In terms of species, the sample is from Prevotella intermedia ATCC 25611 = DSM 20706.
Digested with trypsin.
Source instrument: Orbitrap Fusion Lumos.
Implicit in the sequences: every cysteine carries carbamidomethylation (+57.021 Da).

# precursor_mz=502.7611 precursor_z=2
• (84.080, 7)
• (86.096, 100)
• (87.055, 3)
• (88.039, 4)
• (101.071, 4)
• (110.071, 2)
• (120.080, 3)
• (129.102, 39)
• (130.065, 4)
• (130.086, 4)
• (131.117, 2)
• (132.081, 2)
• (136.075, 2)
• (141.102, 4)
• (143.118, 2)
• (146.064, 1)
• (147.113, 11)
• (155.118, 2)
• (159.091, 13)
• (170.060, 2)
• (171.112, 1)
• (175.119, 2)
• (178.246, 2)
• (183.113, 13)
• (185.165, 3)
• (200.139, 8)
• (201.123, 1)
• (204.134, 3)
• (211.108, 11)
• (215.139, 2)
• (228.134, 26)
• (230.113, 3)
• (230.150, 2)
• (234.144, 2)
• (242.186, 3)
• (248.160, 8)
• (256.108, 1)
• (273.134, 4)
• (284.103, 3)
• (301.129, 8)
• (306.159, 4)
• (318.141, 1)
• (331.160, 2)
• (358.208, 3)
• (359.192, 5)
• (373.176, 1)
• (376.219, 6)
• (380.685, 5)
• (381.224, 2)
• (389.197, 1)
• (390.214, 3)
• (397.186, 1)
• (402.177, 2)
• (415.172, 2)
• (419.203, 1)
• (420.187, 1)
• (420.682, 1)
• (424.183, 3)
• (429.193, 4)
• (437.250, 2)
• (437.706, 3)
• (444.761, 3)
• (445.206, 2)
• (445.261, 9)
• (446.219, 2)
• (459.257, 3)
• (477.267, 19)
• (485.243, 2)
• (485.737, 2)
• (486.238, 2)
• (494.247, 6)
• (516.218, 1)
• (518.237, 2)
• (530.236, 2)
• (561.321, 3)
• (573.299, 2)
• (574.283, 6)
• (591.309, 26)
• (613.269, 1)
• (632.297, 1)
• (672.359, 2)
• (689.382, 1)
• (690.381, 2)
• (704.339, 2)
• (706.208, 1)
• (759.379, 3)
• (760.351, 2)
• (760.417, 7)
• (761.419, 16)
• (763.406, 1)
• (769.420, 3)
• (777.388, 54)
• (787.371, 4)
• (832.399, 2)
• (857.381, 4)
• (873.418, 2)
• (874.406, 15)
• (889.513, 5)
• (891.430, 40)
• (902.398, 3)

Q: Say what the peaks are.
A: y1 147.113, y2 248.160, y3 376.219, y4 477.267, y5 591.309, y6 777.388, y6^2 389.197, y7 891.430, y7^2 446.219, b2 228.134, y1-H2O 129.102, y1-NH3 130.086, y2-H2O 230.150, y3-H2O 358.208, y3-NH3 359.192, y4-H2O 459.257, y5-H2O 573.299, y5-NH3 574.283, y6-H2O 759.379, y6-NH3^2 380.685, y7-H2O 873.418, y7-NH3 874.406, y7-NH3^2 437.706, b2-NH3 211.108, b3-NH3 397.186, a2 200.139, precursor-NH3^2 494.247, internal TQ 230.113, internal NW-CO 273.134, internal NW 301.129, internal TQT 331.160, internal WNT 402.177, internal NWN 415.172, internal NTQT 445.206, internal NWNT 516.218, internal WNTQ 530.236, imm. K-NH3 84.080, imm. L/I 86.096, imm. N 87.055, imm. Q 101.071, imm. W 159.091

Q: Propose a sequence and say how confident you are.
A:
1) INWNTQTK | 99%

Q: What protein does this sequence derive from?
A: DUF3575 domain-containing protein (CTM59_03990, A0A2M8TMY9), residues 83 to 90; the same sequence is also encoded elsewhere (other genes: 8).

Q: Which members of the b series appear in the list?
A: b2.

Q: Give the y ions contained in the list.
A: y1, y2, y3, y4, y5, y6 and y7.